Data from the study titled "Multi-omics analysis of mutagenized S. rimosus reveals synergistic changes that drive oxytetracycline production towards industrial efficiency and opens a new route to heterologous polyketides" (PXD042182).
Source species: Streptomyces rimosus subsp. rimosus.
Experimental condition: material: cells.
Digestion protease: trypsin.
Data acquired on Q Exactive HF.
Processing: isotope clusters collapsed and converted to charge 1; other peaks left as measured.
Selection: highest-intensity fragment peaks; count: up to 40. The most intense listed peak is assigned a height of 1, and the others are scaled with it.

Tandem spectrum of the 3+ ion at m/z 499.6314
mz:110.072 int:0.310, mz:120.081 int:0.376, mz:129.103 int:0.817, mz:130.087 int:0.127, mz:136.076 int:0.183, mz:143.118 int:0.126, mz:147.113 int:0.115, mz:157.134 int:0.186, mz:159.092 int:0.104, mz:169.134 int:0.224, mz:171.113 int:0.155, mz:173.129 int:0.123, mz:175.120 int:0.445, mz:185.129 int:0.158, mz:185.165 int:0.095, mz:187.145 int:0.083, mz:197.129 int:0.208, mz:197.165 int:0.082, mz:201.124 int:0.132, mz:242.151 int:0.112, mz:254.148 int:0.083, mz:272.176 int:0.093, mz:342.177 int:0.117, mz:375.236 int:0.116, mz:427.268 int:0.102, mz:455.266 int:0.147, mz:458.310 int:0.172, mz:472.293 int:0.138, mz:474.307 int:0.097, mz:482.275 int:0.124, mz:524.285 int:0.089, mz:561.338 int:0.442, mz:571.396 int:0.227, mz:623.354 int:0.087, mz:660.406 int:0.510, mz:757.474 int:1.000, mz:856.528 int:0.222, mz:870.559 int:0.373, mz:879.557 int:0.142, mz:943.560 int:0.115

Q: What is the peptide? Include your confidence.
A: IAGGGVVSPVVSVTVR [99%]

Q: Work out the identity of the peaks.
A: 157.134 is a2+, 175.120 is y1+, 185.129 is b2+, 242.151 is b3+, 375.236 is y3+, 427.268 is a6+, 455.266 is b6+, 474.307 is y4+, 561.338 is y5+, 623.354 is b8-H2O+, 660.406 is y6+, 856.528 is y8+, 943.560 is y9+

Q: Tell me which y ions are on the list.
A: y1, y3, y4, y5, y6, y8 and y9.

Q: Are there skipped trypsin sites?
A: None present.

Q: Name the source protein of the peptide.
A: Uncharacterized protein (SRIMR7_17655, A0ABY3Z396), residues 118 to 133.